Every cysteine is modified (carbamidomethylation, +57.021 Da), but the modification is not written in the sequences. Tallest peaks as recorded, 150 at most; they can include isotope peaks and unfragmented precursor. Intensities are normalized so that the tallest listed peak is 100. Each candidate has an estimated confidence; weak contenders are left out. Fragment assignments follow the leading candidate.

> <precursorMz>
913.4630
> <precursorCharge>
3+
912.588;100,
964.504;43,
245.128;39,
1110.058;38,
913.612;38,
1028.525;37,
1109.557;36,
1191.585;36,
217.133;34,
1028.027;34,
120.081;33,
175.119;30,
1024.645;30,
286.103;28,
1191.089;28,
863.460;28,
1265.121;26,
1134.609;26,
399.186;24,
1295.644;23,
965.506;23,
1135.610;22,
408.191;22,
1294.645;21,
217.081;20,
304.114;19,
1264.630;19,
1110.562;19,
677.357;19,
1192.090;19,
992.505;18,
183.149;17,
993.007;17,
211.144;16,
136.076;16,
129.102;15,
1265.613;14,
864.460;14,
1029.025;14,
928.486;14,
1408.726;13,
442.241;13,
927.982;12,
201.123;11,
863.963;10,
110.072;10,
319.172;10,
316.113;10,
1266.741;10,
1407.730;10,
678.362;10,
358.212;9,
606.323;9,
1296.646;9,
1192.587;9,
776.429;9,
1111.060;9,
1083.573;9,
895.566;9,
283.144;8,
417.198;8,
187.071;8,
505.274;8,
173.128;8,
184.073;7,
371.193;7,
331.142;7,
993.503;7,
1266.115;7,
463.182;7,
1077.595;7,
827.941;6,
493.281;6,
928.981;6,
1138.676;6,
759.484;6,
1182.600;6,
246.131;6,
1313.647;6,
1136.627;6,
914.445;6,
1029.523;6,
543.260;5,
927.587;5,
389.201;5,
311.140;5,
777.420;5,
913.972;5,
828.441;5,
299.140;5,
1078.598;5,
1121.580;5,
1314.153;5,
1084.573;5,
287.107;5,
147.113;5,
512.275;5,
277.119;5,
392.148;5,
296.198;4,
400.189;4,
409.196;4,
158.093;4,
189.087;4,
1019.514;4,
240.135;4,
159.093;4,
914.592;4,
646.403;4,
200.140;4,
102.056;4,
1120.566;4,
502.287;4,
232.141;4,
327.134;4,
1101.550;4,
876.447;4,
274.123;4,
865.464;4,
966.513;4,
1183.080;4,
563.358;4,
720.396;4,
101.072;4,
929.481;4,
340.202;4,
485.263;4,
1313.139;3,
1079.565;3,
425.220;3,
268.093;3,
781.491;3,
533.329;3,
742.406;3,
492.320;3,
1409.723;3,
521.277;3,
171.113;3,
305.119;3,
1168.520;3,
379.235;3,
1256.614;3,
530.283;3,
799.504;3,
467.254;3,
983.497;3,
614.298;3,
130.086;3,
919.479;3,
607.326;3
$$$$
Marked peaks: y19(2+) 13C (1110.058); y18(2+) 13C (1028.525); y19(2+) (1109.557); y20(2+) 13C (1191.585); y18(2+) (1028.027); F immonium (120.081); y1 (175.119); y20(2+) (1191.089); y15(2+) (863.460); y21(2+) 13C (1265.121); PFY internal (408.191); y21(2+) (1264.630); y19(2+) 13C2 (1110.562); y20(2+) 13C2 (1192.090); y17(2+) (992.505); a2 (183.149); y17(2+) 13C (993.007); b2 (211.144); Y immonium (136.076); y21(2+) 13C2 (1265.613); y15(2+) 13C2 (864.460); y18(2+) 13C2 (1029.025); y16(2+) 13C (928.486); y16(2+) (927.982); y15(2+) 13C (863.963); H immonium (110.072); b3 (358.212); y20(2+) 13C3 (1192.587); y19(2+) 13C3 (1111.060); y9 (1083.573); y17(2+) 13C2 (993.503); y21(2+) 13C3 (1266.115); y14(2+) (827.941); a4 (493.281); y16(2+) 13C2 (928.981); y22(2+) 13C (1313.647); y18(2+) 13C3 (1029.523); y13(2+) (777.420); y14(2+) 13C (828.441); y22(2+) 13C2 (1314.153); y9 13C (1084.573); PFY internal 13C (409.196); y1-NH3 (158.093); y18-NH3(2+) (1019.514); E immonium (102.056); y12(2+) (720.396); y16(2+) 13C3 (929.481); b3-H2O (340.202); y22(2+) (1313.139); y6 (742.406); b4 (521.277); y17-H2O(2+) (983.497); y16-NH3(2+) (919.479)
Peptide candidates:
- IPFYYAEEATNSIRPMLGPLYHR 99%
Elemental formula: C127H188N32O34S | Share of listed intensity explained: 43% | Protein match: Bifunctional D12/D15 fatty acid desaturase (NCU09497, Q7S008) | Species: Neurospora crassa | Residues whose order the peaks leave open: S12-R14, P15-L17, G18-H22

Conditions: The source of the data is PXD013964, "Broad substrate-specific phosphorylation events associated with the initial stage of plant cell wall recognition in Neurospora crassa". The sample analysed here came from Neurospora crassa. Peptides were produced with trypsin as the protease. Spectra from Q Exactive.